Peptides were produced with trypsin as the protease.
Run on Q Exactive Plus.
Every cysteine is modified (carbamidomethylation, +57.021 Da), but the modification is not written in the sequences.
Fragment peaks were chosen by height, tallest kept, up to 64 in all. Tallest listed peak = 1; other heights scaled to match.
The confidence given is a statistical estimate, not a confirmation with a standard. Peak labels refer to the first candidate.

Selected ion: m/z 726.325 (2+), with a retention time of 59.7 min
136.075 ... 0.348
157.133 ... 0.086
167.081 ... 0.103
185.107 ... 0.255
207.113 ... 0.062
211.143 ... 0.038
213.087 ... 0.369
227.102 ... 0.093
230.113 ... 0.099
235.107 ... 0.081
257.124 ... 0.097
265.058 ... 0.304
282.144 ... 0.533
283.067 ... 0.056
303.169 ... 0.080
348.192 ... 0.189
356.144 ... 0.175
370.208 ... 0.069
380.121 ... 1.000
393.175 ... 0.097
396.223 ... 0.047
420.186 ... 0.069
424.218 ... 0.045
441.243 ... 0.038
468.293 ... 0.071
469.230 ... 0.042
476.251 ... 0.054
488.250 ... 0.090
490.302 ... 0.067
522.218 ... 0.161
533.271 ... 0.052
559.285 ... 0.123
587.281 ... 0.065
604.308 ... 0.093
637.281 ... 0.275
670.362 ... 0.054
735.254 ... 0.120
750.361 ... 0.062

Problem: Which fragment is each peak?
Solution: 283.067 (y2 +S[+79.9663]P), 380.121 (y3 +P), 735.254 (y6 +PEE), 348.192 (b3 +ALY), 476.251 (b5 +AG), 604.308 (b6 +Q), 265.058 (y2-H2O), 282.144 (y3-H3PO4), 637.281 (y6-H3PO4), 750.361 (y7-H3PO4), 587.281 (b6-NH3), 157.133 (a2), 207.113 (int. YA-CO), 211.143 (int. LP), 227.102 (int. PE), 235.107 (int. YA), 257.124 (int. AGQ), 356.144 (int. PEE), 370.208 (int. AGQL), 396.223 (int. GQLP), 420.186 (int. YAGQ), 469.230 (int. LPEE), 136.075 (imm(Y))

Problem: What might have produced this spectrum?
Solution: ALYAGQLPEEPS[+79.9663]P
How sure: secure, 99%

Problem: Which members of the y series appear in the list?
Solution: y2, y3 and y6.

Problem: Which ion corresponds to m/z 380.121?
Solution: It is y3 at m/z 380.121: the last 3 residues (PSP), charge 1+.